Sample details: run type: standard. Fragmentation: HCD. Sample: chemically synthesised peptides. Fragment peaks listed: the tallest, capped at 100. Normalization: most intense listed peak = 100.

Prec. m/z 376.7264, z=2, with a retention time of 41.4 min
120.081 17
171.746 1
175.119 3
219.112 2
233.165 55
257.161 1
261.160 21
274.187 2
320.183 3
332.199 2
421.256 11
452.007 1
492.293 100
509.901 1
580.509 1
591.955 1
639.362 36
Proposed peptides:
#1 LFAFVR, probability 99%
Modifications: none; Calculated mass: 751.4381 Da; Precursor mass error: +0.2 ppm; Matched intensity: 98%; Bond coverage: 5 of 5; Observed mass: 751.438 Da
Ions assigned: 120.081 Imm-F | 175.119 y1 | 219.112 FA internal | 233.165 a2 | 257.161 y2-NH3 | 261.160 b2 | 274.187 y2 | 320.183 y5^2+ | 332.199 b3 | 421.256 y3 | 492.293 y4 | 639.362 y5